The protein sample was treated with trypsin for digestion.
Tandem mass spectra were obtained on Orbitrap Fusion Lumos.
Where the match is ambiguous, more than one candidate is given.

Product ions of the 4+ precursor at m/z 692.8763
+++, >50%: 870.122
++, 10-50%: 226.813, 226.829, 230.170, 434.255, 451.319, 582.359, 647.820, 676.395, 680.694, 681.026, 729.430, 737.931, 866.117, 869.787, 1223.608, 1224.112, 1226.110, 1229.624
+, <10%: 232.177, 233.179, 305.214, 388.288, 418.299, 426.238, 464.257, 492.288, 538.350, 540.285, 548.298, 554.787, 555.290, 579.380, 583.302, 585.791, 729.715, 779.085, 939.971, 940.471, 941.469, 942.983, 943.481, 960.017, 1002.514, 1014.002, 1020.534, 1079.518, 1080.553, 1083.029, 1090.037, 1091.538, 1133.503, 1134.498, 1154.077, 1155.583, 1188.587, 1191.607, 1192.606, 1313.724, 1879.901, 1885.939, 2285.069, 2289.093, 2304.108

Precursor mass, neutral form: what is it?
First m/z − 1.00728, then × 4: 2767.476 Da.

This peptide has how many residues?
15 residues long.

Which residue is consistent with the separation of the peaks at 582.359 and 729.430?
The separation is 147.071, consistent with phenylalanine (F) at residue mass 147.068.

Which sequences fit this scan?
  (tmtpro)-ENFRQEGEPTK(tmtpro)DFMK(tmtpro) (very high, 99%)

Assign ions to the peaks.
cleaved tag 305.214
b4(2+) 426.238
b1 434.255
y1 451.319
y7(3+) 492.288
b2 548.298
b6(2+) 554.787
b6(2+) isotope 555.290
y2 582.359
b7(2+) 583.302
b8(2+) 647.820
b12(3+) 680.694
b12(3+) isotope 681.026
y3 729.430
b13(3+) 729.715
y7(2+) 737.931
y14(3+) 779.085
b12(2+) 1020.534
b6-17 1091.538

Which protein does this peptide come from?
Type I restriction enzyme endonuclease subunit (hsdR, Q6MH63), residues 578 to 592.

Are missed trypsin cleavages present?
2, on the C-terminal side of R4 and K11.